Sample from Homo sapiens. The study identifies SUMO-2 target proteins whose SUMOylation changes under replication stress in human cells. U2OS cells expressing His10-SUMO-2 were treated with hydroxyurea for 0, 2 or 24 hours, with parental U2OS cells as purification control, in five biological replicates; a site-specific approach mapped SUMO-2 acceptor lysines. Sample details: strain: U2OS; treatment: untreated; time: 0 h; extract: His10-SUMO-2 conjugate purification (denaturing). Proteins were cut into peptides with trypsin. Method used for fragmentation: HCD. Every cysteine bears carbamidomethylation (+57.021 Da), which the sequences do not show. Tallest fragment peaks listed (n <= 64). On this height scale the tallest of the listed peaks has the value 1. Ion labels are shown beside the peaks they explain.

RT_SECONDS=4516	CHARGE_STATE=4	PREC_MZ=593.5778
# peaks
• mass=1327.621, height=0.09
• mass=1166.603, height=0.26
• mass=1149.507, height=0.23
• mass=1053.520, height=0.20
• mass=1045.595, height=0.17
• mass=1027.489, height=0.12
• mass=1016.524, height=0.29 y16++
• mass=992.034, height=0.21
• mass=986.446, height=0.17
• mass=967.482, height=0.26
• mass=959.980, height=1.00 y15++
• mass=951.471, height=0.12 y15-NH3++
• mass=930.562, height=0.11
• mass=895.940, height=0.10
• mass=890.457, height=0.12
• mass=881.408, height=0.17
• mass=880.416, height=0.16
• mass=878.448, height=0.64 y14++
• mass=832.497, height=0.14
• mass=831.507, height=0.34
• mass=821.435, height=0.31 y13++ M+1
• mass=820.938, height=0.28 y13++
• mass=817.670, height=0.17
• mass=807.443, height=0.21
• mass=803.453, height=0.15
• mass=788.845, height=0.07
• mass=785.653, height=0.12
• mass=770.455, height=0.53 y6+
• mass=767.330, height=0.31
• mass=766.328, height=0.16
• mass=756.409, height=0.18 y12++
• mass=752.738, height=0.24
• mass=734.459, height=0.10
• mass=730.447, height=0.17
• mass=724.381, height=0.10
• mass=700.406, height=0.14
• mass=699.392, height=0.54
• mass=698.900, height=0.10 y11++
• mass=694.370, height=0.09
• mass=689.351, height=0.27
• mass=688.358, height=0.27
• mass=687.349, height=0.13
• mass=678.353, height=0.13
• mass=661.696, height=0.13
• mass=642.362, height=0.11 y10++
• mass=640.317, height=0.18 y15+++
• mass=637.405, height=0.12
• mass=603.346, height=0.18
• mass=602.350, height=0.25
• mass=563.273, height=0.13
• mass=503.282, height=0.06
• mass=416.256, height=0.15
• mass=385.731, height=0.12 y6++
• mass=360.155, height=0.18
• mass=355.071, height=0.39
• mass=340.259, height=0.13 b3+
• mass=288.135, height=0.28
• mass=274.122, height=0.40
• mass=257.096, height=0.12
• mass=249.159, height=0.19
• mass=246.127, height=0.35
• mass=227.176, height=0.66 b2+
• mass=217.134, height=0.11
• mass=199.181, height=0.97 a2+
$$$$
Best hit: LLLLYDEDILERDPLREQK
Match confidence: 99%
PTMs: none
Calculated monoisotopic mass: 2370.2795 Da
Organism: Homo sapiens
Residues whose order the peaks leave open: L10-D13, P14-K19